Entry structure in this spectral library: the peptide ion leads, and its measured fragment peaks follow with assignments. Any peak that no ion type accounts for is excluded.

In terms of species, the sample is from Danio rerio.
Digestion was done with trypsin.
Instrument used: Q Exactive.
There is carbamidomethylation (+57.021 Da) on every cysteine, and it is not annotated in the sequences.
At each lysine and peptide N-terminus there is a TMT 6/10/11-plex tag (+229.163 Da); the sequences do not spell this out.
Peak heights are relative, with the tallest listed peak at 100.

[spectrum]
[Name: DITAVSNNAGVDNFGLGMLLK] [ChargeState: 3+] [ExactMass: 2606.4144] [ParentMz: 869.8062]
|| m/z || relative abundance (%) || annotation ||
|| 230.170 || 33 || cleaved tag ||
|| 376.276 || 56 || y1 ||
|| 489.359 || 64 || y2 ||
|| 559.331 || 37 || b3 ||
|| 602.442 || 48 || y3 ||
|| 630.368 || 100 || b4 ||
|| 729.434 || 72 || b5 ||
|| 790.509 || 82 || y5 ||
|| 816.467 || 41 || b6 ||
|| 930.507 || 15 || b7 ||
|| 960.612 || 19 || y7 ||
|| 1115.589 || 19 || b9 ||
|| 1172.614 || 14 || b10 ||
Estimated confidence: confident, 99%